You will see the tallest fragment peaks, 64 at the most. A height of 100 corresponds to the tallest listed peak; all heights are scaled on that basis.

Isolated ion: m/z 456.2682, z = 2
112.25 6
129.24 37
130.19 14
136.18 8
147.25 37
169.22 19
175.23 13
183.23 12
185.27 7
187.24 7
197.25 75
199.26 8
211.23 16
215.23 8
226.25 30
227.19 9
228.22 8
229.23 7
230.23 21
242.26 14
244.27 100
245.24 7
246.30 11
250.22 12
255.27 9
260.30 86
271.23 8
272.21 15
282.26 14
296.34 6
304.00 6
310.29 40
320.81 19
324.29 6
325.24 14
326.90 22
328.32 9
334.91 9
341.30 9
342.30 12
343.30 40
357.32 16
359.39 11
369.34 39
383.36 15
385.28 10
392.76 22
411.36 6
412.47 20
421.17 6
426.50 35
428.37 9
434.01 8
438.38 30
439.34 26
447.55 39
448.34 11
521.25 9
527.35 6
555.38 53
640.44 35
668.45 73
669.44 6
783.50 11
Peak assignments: 147.25 y(1) +K, 244.27 y(2) +P, 357.32 y(3) +L, 183.23 b(1) +[+26.0157]-R, 426.50 b(3) +KD, 555.38 b(4) +E, 668.45 b(5) +L, 129.24 y(1)-H2O, 226.25 y(2)-H2O, 527.35 a(4), 447.55 precursor-H2O++, 669.44 b(5) isotope
Proposed peptide: [+26.0157]-RKDELPK - 80%
Measured neutral mass: 910.522 Da

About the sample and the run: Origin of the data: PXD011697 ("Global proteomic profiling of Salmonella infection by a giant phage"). The sample comes from Salmonella phage SPN3US. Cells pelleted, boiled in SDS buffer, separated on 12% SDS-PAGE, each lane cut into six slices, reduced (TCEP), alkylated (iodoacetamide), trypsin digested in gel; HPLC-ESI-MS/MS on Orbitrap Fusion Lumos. Sample conditions: material: cells; medium: M9CA medium with glucose. Enzyme used for proteolysis: trypsin. These spectra were measured on Orbitrap Fusion Lumos. The fragment scans are low resolution (about ±0.5 m/z).